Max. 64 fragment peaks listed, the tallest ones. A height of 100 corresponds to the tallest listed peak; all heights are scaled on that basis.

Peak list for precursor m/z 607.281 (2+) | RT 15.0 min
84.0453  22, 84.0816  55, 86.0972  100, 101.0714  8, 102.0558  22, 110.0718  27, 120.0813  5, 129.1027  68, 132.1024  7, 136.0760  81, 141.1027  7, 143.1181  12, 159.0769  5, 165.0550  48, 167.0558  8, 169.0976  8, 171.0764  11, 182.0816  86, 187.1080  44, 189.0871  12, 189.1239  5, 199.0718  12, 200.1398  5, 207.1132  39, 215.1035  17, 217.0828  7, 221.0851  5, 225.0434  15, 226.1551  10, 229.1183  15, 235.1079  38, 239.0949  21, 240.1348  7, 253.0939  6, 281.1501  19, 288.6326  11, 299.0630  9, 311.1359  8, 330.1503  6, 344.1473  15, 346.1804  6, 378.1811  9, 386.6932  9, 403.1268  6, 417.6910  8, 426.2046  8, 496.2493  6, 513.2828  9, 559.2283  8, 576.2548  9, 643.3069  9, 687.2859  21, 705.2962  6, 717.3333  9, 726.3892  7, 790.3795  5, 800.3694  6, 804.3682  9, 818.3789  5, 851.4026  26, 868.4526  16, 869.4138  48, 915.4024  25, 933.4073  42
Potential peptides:
  ESGM(+15.99)RQIDVY (confidence 0.99)
PTMs: oxidation on M4; Matched intensity: 45%; Bond coverage: 5 of 9; Organism: Nitrospira moscoviensis; Neutral mass: 1212.547 Da; Specificity: one end was not made by the enzyme; Residues the ladder does not order: E1-S2, G3-Q6
Matched peaks: 84.0453 is imm(E-18), 86.0972 is imm(L/I), 101.0714 is imm(Q), 102.0558 is a1, 136.0760 is imm(Y), 182.0816 is y1, 189.0871 is a2, 199.0718 is b2-18, 217.0828 is b2, 281.1501 is y2, 344.1473 is b6-18^2+, 403.1268 is b4-18, 559.2283 is b5-18, 687.2859 is b6-18, 705.2962 is b6, 800.3694 is b7-18, 818.3789 is b7, 869.4138 is b8-64, 915.4024 is b8-18, 933.4073 is b8

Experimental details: Derived from Nitrospira moscoviensis. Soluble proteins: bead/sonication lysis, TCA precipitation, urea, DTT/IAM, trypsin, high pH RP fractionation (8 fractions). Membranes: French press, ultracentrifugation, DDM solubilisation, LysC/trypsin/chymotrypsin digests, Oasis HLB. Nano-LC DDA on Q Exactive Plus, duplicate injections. Conditions of this sample: strain: M-1; genome: NZ_CP011801.1; material: cells; medium: NOB mineral salts medium with nitrite; setting: membrane bioreactor, steady state; extract: membrane protein fraction (DDM solubilised). The peptides come from proteins digested with chymotrypsin.